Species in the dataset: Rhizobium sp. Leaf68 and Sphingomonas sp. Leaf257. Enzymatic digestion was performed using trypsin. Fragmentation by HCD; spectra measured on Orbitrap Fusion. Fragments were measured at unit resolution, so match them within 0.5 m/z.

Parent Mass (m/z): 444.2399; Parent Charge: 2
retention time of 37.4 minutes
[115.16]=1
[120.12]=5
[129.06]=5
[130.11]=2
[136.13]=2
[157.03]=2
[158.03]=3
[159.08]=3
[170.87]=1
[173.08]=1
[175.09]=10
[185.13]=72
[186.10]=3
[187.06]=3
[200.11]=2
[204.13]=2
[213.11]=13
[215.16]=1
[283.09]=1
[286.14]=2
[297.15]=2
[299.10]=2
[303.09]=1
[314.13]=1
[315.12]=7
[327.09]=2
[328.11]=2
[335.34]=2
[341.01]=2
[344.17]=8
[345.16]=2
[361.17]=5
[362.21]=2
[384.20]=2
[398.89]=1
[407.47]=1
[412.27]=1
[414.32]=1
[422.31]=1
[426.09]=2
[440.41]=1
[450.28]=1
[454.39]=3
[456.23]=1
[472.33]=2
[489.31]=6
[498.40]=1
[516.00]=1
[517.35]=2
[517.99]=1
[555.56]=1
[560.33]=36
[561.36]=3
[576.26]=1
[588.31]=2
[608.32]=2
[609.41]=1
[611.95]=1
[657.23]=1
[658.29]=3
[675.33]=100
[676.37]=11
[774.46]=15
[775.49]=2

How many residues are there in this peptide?
Residue count: 7.

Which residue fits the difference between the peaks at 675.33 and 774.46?
For a gap of 99.13, the match is valine (V), with residue mass 99.07.

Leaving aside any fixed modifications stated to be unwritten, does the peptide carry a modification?
No, there is none to report.

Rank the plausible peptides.
1) LVDAQWR (very strong)

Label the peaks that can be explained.
158.03,y1-NH3
159.08,imm W
175.09,y1
185.13,a2
213.11,b2
328.11,b3
344.17,y2-NH3
361.17,y2
362.21,y2 isotope
472.33,y3-NH3
489.31,y3
560.33,y4
561.36,y4 isotope
658.29,y5-NH3
675.33,y5
676.37,y5 isotope
774.46,y6
775.49,y6 isotope